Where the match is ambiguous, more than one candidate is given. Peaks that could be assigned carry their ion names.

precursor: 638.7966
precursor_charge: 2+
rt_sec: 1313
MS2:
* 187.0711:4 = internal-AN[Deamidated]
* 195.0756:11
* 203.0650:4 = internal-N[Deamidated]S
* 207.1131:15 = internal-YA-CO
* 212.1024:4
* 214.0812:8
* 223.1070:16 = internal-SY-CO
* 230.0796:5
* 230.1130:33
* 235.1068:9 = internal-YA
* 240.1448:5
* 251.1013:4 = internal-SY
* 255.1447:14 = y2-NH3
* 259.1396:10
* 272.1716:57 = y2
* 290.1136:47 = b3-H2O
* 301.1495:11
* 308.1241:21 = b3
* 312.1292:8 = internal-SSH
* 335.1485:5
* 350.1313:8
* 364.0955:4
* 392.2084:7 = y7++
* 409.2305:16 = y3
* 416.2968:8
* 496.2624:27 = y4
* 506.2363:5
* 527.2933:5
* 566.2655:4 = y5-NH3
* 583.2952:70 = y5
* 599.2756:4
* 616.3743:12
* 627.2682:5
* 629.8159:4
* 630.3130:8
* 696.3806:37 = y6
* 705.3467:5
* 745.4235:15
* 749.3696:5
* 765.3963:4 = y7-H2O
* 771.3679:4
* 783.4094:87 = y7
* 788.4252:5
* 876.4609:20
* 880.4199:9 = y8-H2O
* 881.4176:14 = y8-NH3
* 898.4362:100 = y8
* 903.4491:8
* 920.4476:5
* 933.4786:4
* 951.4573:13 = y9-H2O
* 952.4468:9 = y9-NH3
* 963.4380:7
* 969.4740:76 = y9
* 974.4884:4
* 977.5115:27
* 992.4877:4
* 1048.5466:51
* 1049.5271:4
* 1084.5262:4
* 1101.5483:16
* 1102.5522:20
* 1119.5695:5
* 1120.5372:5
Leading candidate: GSYAN[Deamidated]SLSSHPR [99%]
Molecular formula: C53H81N17O20
Calculated monoisotopic mass: 1275.5844 Da
Error: -4.5 ppm
Share of listed intensity explained: 65%
Bonds covered: 8 of 11
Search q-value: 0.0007
From protein: Uncharacterized protein (LMXM_32_2440, E9B483)
Species: Leishmania mexicana
Observed mass: 1275.579 Da

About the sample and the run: Taxon: Leishmania mexicana MHOM/GT/2001/U1103. Recorded for this sample: strain: MHOM/GT/2001/U1103 Cas9 T7; material: flagellar skeletons (axonemes) of promastigotes; genotype: parental (Cas9 T7); extract: detergent- and salt-insoluble flagellar skeleton fraction. Proteins were cut into peptides with trypsin. The instrument in this experiment was Q Exactive; ions were fragmented by HCD.